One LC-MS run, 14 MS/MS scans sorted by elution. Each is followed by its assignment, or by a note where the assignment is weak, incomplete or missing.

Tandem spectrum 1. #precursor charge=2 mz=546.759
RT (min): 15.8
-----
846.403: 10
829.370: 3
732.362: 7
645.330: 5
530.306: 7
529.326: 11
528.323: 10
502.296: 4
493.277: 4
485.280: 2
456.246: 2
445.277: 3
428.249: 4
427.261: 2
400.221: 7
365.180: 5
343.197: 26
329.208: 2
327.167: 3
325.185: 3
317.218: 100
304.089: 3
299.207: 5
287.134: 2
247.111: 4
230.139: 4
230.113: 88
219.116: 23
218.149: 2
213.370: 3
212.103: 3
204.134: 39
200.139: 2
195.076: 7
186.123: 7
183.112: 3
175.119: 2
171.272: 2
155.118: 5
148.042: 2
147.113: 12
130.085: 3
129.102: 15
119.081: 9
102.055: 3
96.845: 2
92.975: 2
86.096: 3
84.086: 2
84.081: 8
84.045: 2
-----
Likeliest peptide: M[Oxidation]VNSN[Deamidated]GGQIR
Confidence: 80%
Competing matches: anything else (prob. 20%)
Fragment matches: 175.119 y1; 530.306 y5; 645.330 y6; 732.362 y7; 846.403 y8; 247.111 b2; 829.370 y8-NH3; 183.112 b2-CH4SO; 219.116 a2; 84.045 imm Q-NH3; 86.096 imm L/I

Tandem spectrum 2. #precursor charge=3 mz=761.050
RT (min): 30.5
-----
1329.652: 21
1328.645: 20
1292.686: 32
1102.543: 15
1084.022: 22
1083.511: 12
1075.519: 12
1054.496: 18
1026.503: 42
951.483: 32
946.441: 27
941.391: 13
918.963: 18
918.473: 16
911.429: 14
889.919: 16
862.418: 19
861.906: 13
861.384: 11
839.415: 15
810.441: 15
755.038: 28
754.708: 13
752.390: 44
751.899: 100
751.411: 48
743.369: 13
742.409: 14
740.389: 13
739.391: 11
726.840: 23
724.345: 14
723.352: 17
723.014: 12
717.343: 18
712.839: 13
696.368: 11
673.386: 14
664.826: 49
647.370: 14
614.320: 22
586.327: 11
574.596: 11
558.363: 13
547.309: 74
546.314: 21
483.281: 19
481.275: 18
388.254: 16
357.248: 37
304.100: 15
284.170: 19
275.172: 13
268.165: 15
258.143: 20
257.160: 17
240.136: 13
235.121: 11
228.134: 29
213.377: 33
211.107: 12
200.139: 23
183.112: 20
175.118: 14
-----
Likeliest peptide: INSELKEHPEYEHDVALQK as its M+2 isotope
Confidence: 99%
Competing matches: nothing close
Modifications: none | Monoisotopic mass: 2278.1230 Da | Cleavages seen: 10 of 18 | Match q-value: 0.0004
Fragment matches: 275.172 y2; 388.254 y3; 558.363 y5; 673.386 y6; 810.441 y7; 1102.543 y9; 1328.645 y11; 664.826 y11 2+; 918.473 y15 2+; 1026.503 y17 2+; 1083.511 y18 2+; 228.134 b2; 951.483 b8; 861.384 b14 2+; 946.441 b16 2+; 257.160 y2-H2O; 258.143 y2-NH3; 724.345 y12-H2O 2+; 211.107 b2-NH3; 726.840 b12-NH3 2+; 200.139 a2; 754.708 precursor-NH3 3+; 755.038 precursor-NH3 3+ 13C; 1329.652 y11 13C

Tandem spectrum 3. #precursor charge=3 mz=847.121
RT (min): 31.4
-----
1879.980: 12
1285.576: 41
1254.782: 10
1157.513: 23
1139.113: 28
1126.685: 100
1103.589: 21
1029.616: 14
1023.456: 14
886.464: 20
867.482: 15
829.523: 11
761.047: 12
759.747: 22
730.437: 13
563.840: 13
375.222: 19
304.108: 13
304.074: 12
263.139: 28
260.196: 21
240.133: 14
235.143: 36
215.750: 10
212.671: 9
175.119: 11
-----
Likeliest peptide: VYAGTE[Methyl]HGQEAQKPTVVNLKDIK
Confidence: 20%
Competing matches: VYAGTEHGQE[Methyl]AQKPTVVNLKDIK (prob. 20%); anything else (prob. 60%)
Positional isomers that this scan does not fully resolve.
Fragment matches for the leading candidate: 260.196 y2; 375.222 y3; 730.437 y6; 829.523 y7; 1029.616 y9; 1126.685 y10; 563.840 y10 2+; 1254.782 y11; 1103.589 y20 2+; 1139.113 y21 2+; 759.747 y21 3+; 263.139 b2; 1157.513 b11; 1285.576 b12; 235.143 a2

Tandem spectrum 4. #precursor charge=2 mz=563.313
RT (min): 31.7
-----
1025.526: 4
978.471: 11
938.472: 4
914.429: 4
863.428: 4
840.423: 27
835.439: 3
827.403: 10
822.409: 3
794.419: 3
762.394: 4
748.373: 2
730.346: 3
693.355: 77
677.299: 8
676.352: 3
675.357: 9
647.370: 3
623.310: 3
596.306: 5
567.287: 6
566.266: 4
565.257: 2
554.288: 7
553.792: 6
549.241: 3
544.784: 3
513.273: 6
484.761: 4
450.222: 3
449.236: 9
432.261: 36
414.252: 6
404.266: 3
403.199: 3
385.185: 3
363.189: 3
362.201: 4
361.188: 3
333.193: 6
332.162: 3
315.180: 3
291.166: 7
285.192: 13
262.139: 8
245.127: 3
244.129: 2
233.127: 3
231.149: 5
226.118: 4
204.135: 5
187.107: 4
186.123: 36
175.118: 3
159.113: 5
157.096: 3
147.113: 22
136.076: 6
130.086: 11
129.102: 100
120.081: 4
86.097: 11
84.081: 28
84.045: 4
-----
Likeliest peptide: VGKFPFSASGK as its M+1 isotope
Confidence: 99%
Competing matches: nothing close
Modifications: none | Monoisotopic mass: 1123.6026 Da | Cleavages seen: 10 of 10 | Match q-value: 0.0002
Fragment matches: 147.113 y1; 204.135 y2; 291.166 y3; 362.201 y4; 449.236 y5; 596.306 y6; 693.355 y7; 840.423 y8; 484.761 y9 2+; 1025.526 y10; 513.273 y10 2+; 157.096 b2; 285.192 b3; 432.261 b4; 130.086 y1-NH3; 186.123 y2-H2O; 187.107 y2-NH3; 675.357 y7-H2O; 822.409 y8-H2O; 414.252 b4-H2O; 129.102 a2; 404.266 a4; 553.792 precursor-H2O 2+; 554.288 precursor-NH3 2+; 245.127 internal FP; 332.162 internal PFS; 333.193 internal GKF; 403.199 internal PFSA; 84.081 imm K-NH3; 120.081 imm F

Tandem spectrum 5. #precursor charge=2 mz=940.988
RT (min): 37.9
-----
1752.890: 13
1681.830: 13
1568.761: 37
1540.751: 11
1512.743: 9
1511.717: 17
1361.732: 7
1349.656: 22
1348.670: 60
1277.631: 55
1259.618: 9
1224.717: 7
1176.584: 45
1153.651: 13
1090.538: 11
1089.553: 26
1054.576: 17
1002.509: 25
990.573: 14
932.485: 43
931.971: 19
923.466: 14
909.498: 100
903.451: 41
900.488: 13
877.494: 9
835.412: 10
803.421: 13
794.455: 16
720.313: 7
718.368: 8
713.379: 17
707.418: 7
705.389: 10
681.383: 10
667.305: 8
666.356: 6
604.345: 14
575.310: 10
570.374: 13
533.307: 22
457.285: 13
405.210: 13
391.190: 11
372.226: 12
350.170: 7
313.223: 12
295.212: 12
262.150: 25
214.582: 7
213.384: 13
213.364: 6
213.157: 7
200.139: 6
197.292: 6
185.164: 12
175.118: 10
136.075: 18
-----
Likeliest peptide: KALGYATSSVGQE[Methyl]ALESR
Confidence: 85%
Competing matches: KALGYATSSVGQEALE[Methyl]SR (prob. 5%)
Positional isomers that this scan does not fully resolve.
Modifications: methylation on E13 | Monoisotopic mass: 1879.9640 Da | Cleavages seen: 15 of 17 | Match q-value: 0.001
Fragment matches for the leading candidate: 175.118 y1; 262.150 y2; 391.190 y3; 575.310 y5; 718.368 y6; 903.451 y8; 1002.509 y9; 1089.553 y10; 1176.584 y11; 1277.631 y12; 1348.670 y13; 1511.717 y14; 1568.761 y15; 1681.830 y16; 1752.890 y17; 200.139 b2; 313.223 b3; 533.307 b5; 604.345 b6; 705.389 b7; 1259.618 y12-H2O; 295.212 b3-H2O; 931.971 precursor-H2O 2+; 932.485 precursor-NH3 2+; 405.210 internal ALGY; 136.075 imm Y

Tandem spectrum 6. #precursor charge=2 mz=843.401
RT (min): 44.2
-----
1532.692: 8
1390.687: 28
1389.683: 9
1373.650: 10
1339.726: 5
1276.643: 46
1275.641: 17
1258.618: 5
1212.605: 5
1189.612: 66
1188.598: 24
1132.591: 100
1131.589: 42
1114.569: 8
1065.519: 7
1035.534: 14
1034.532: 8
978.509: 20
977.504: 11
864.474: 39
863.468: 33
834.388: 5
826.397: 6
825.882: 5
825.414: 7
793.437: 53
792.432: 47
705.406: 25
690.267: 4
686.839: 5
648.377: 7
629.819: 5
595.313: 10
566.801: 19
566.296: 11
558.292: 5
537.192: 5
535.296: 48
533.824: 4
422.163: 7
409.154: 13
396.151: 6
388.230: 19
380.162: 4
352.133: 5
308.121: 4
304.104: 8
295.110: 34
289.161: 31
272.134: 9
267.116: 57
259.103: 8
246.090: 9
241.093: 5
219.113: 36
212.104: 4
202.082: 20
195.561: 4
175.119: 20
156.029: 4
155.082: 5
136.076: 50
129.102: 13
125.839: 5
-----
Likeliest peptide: YMNSGPGNASGIFVNR as its M+2 isotope
Confidence: 99%
Competing matches: nothing close
Modifications: none | Monoisotopic mass: 1682.7835 Da | Cleavages seen: 14 of 15 | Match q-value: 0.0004
Fragment matches: 175.119 y1; 289.161 y2; 388.230 y3; 535.296 y4; 648.377 y5; 705.406 y6; 792.432 y7; 863.468 y8; 977.504 y9; 1034.532 y10; 1131.589 y11; 566.296 y11 2+; 1188.598 y12; 1275.641 y13; 1389.683 y14; 295.110 b2; 409.154 b3; 272.134 y2-NH3; 1114.569 y11-NH3; 1258.618 y13-NH3; 629.819 y13-NH3 2+; 686.839 y14-NH3 2+; 267.116 a2; 155.082 internal GP; 202.082 internal NS; 212.104 internal GPG; 241.093 internal NSG-H2O; 246.090 internal MN; 259.103 internal NSG; 136.076 imm Y; 566.801 y11 2+ 13C; 793.437 y7 13C; 864.474 y8 13C; 978.509 y9 13C; 1035.534 y10 13C; 1132.591 y11 13C; 1189.612 y12 13C; 1276.643 y13 13C; 1390.687 y14 13C

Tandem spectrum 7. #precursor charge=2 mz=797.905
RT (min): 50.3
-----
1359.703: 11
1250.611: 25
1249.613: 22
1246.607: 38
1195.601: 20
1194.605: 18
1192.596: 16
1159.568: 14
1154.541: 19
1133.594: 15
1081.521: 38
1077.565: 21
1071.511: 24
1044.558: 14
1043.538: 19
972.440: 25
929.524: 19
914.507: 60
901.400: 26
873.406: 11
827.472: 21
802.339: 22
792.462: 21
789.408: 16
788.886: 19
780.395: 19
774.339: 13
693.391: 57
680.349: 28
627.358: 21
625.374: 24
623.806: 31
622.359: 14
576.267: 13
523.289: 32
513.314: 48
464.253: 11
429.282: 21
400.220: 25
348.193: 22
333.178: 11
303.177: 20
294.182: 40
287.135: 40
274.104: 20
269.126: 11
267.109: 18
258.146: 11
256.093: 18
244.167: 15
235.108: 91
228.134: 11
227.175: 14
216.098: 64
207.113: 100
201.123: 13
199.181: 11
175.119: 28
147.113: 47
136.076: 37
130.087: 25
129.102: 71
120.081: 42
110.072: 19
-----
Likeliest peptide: SFLSDDHVAVTQFK as its M+1 isotope
Confidence: 99%
Competing matches: nothing close
Modifications: none | Monoisotopic mass: 1592.7835 Da | Cleavages seen: 11 of 13 | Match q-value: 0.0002
Fragment matches: 147.113 y1; 294.182 y2; 523.289 y4; 622.359 y5; 693.391 y6; 792.462 y7; 929.524 y8; 1044.558 y9; 1159.568 y10; 1246.607 y11; 623.806 y11 2+; 1359.703 y12; 680.349 y12 2+; 235.108 b2; 348.193 b3; 802.339 b7; 901.400 b8; 972.440 b9; 1071.511 b10; 129.102 y1-H2O; 130.087 y1-NH3; 1154.541 b11-H2O; 207.113 a2; 774.339 a7; 873.406 a8; 788.886 precursor-NH3 2+; 201.123 internal LS; 400.220 internal AVTQ; 110.072 imm H; 120.081 imm F

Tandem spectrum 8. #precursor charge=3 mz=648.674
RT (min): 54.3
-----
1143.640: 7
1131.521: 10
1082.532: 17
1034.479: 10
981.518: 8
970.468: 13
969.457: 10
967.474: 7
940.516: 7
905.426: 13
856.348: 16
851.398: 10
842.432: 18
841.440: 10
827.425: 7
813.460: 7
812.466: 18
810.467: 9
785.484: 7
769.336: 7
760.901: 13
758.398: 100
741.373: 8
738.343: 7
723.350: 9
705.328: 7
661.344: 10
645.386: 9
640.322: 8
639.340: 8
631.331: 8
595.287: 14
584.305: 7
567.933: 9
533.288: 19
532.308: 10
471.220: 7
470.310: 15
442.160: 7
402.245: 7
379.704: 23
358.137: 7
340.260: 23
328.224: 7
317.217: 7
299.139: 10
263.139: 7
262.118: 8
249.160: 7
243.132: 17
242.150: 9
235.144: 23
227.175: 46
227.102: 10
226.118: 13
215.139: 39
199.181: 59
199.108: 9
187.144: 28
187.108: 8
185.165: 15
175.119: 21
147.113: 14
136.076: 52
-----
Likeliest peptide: IILIQNDVEM[Oxidation]PQMQVR as its M+1 isotope
Confidence: 95%
Competing matches: nothing close
Modifications: oxidation on M10 | Monoisotopic mass: 1942.0016 Da | Cleavages seen: 10 of 15 | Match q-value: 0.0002
Fragment matches: 175.119 y1; 402.245 y3; 533.288 y4; 661.344 y5; 758.398 y6; 379.704 y6 2+; 905.426 y7; 1034.479 y8; 227.175 b2; 340.260 b3; 810.467 b7; 741.373 y6-NH3; 841.440 y7-CH4SO; 199.181 a2; 358.137 internal QND; 471.220 internal IQND

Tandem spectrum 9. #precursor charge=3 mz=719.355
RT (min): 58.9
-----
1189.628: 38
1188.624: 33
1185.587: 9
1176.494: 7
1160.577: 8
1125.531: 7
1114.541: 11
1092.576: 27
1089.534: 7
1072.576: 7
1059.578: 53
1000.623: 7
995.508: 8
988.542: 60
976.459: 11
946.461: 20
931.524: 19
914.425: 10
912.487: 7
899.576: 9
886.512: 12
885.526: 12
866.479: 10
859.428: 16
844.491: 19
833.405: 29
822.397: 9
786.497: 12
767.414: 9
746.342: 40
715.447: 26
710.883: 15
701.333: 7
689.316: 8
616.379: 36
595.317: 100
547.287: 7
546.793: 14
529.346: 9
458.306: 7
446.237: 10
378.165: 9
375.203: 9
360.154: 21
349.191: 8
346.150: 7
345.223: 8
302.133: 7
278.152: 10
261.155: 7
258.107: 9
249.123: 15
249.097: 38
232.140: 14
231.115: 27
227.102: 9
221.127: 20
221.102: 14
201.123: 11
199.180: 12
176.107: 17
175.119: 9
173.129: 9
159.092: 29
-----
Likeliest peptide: DKNYTSIVTWSLGNEAGNGK as its M+2 isotope
Confidence: 90%
Competing matches: nothing close
Modifications: none | Monoisotopic mass: 2153.0389 Da | Cleavages seen: 7 of 19 | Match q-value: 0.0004
Fragment matches: 375.203 y4; 446.237 y5; 689.316 y7; 746.342 y8; 859.428 y9; 946.461 y10; 822.397 b7; 1114.541 y11-H2O; 227.102 b2-NH3; 346.150 b6-H2O 2+; 159.092 imm W

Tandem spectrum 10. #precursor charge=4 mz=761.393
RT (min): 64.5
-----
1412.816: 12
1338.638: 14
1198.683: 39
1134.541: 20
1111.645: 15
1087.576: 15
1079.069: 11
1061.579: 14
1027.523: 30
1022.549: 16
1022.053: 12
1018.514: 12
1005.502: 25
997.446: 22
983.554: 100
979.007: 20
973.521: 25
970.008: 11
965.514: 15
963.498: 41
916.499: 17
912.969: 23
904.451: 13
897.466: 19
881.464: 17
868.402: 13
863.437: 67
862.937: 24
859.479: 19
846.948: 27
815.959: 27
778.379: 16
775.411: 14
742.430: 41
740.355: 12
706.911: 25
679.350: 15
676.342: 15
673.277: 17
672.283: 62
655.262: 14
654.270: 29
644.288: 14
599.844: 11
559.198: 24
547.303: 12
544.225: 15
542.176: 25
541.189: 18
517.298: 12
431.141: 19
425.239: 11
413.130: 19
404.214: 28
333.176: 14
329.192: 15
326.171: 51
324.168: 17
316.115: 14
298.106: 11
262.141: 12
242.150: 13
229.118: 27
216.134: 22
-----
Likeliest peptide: QDGEEIPVEVNNSFATISKPNAALIAADK as its M+1 isotope
Confidence: 99%
Competing matches: nothing close
Modifications: none | Monoisotopic mass: 3040.5353 Da | Cleavages seen: 17 of 28 | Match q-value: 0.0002
Fragment matches: 262.141 y2; 333.176 y3; 404.214 y4; 517.298 y5; 983.554 y10; 1111.645 y11; 1198.683 y12; 599.844 y12 2+; 1412.816 y14; 706.911 y14 2+; 742.430 y15 2+; 815.959 y16 2+; 859.479 y17 2+; 916.499 y18 2+; 973.521 y19 2+; 1087.576 y21 2+; 559.198 b5; 672.283 b6; 868.402 b8; 997.446 b9; 1079.069 y21-NH3 2+; 413.130 b4-NH3; 541.189 b5-H2O; 542.176 b5-NH3; 654.270 b6-H2O; 655.262 b6-NH3; 644.288 a6; 216.134 internal SK; 229.118 internal VE; 298.106 internal GEE-H2O; 316.115 internal GEE; 326.171 internal PVE; 425.239 internal PVEV; 431.141 internal DGEE

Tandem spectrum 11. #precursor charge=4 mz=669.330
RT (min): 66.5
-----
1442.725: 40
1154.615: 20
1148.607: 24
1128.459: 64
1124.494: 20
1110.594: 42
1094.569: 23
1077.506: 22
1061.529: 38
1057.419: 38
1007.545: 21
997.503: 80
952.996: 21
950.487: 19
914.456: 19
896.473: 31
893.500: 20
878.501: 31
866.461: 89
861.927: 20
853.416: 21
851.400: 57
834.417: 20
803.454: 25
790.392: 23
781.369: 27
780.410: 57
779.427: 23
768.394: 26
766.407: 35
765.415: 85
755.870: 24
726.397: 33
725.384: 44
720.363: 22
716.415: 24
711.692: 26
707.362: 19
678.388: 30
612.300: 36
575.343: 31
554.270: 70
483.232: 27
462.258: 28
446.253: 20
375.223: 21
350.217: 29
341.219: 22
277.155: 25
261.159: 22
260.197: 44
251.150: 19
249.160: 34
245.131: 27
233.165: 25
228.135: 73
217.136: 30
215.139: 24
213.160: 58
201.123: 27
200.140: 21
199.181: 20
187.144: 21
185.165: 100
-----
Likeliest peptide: NRPDAPEAVN[Deamidated]VKDFVDHIDYMVK as its M+1 isotope
Confidence: 25%
Competing matches: NRPDAPEAVNVKDFVDHIDYMVK as its M+2 isotope (prob. 25%); anything else (prob. 50%)
Deamidation and a 13C precursor both add about 1 Da.
Fragment matches for the leading candidate: 768.394 y6; 707.362 y18 3+; 483.232 b4; 554.270 b5; 851.400 b8; 950.487 b9; 853.416 y14-H2O 2+

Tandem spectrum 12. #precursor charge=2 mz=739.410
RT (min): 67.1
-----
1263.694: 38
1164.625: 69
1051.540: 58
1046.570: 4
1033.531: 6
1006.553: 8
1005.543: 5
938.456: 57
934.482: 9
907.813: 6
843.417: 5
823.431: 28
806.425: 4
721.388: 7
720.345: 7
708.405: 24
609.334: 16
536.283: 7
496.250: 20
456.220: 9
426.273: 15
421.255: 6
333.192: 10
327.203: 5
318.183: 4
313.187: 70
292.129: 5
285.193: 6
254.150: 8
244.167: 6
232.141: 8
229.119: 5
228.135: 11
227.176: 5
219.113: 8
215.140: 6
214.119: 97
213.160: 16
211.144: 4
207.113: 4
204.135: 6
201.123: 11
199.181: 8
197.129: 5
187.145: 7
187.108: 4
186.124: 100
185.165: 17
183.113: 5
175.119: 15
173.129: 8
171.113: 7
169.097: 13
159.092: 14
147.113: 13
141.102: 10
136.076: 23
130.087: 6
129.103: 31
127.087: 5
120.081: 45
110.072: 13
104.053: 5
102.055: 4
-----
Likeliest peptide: NVVLIDDVLYTGR as its M+1 isotope
Confidence: 99%
Competing matches: nothing close
Modifications: none | Monoisotopic mass: 1475.7984 Da | Cleavages seen: 10 of 12 | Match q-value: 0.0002
Fragment matches: 175.119 y1; 232.141 y2; 496.250 y4; 609.334 y5; 708.405 y6; 823.431 y7; 938.456 y8; 1051.540 y9; 1164.625 y10; 1263.694 y11; 214.119 b2; 313.187 b3; 426.273 b4; 1033.531 y9-H2O; 186.124 a2; 285.193 a3; 185.165 internal VL-CO; 199.181 internal LI-CO; 201.123 internal ID-CO; 213.160 internal VL; 227.176 internal LI; 229.119 internal ID; 136.076 imm Y

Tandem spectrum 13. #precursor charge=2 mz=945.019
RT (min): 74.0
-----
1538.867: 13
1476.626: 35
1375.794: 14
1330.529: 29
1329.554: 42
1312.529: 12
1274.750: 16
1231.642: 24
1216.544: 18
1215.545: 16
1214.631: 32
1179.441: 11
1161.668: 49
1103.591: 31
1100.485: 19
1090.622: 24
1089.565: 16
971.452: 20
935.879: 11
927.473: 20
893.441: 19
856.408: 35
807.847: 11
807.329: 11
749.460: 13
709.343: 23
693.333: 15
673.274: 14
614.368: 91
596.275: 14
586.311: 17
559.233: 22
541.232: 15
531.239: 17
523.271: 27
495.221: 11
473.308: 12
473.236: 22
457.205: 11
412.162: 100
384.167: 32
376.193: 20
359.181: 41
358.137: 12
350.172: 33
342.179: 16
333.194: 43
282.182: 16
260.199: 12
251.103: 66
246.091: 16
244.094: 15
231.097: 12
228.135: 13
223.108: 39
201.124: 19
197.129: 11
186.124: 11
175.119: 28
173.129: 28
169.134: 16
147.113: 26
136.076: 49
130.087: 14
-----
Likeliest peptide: SYVYTIANNLYLNVIK as its M+1 isotope
Confidence: 99%
Competing matches: nothing close
Modifications: none | Monoisotopic mass: 1887.0142 Da | Cleavages seen: 10 of 15 | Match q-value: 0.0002
Fragment matches: 147.113 y1; 260.199 y2; 473.308 y4; 749.460 y6; 1090.622 y9; 1161.668 y10; 1274.750 y11; 1375.794 y12; 1538.867 y13; 251.103 b2; 350.172 b3; 130.087 y1-NH3; 495.221 b4-H2O; 596.275 b5-H2O; 223.108 a2; 342.179 internal NNL; 136.076 imm Y

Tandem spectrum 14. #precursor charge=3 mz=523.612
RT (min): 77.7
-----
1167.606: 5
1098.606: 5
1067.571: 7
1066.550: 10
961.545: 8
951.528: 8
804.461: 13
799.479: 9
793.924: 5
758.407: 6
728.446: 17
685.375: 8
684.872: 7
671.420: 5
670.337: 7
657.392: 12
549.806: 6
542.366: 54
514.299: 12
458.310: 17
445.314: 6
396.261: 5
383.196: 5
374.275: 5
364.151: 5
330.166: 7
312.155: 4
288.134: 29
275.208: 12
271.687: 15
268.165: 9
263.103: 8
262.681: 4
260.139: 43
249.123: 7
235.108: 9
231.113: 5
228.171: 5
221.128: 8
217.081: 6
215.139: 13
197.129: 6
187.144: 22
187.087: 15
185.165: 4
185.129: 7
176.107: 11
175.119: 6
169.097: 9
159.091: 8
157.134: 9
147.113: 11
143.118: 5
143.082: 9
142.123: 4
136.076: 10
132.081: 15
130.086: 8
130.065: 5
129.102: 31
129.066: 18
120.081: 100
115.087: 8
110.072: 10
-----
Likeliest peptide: TWLTDFFDPAVKK as its M+1 isotope
Confidence: 99%
Competing matches: nothing close
Modifications: none | Monoisotopic mass: 1566.8082 Da | Cleavages seen: 11 of 12 | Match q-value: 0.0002
Fragment matches: 147.113 y1; 275.208 y2; 374.275 y3; 445.314 y4; 542.366 y5; 271.687 y5 2+; 657.392 y6; 804.461 y7; 951.528 y8; 1066.550 y9; 1167.606 y10; 288.134 b2; 129.102 y1-H2O; 130.086 y1-NH3; 260.139 a2; 169.097 internal PA; 187.144 internal LT-CO; 197.129 internal LT-H2O; 215.139 internal LT; 217.081 internal TD; 228.171 internal VK; 235.108 internal DF-CO; 263.103 internal DF; 268.165 internal PAV; 312.155 internal LTD-H2O; 330.166 internal LTD; 364.151 internal TDF; 396.261 internal PAVK; 120.081 imm F; 159.091 imm W

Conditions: Species of origin: Maribacter sp. MAR_2009_72. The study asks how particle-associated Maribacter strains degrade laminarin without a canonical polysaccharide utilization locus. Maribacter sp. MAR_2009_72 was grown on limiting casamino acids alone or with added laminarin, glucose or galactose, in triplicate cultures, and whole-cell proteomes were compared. The digestion used trypsin. Data were collected with HCD fragmentation on Q Exactive HF.